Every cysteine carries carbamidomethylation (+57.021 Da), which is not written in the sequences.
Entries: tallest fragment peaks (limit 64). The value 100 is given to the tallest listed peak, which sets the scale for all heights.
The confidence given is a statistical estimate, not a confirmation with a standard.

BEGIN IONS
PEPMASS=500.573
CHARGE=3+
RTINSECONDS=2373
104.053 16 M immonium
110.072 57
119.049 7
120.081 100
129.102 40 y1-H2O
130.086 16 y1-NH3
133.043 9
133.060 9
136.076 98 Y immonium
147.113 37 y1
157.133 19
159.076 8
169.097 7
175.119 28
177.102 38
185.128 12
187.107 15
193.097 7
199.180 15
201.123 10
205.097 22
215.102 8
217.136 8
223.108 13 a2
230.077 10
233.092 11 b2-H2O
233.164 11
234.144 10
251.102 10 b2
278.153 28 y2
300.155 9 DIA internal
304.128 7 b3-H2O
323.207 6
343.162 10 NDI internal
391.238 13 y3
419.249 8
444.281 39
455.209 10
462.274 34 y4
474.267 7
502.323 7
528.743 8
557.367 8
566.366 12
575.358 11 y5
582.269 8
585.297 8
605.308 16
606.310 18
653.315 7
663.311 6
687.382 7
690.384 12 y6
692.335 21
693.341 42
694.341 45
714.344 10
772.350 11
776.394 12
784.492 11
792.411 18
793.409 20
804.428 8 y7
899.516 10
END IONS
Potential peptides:
#1 YSASSEANDIALMK, high
Formula: C63H102N16O24S | Monoisotopic mass: 1498.6974 Da | Matched intensity: 32% | Bond coverage: 8 of 13 | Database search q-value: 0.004

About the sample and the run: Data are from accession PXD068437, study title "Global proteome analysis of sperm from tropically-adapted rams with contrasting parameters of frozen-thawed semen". Sample organism: Ovis aries. Recorded for this sample: strain: hair sheep. Protein cleavage by trypsin. The measurements were made on Q Exactive Plus.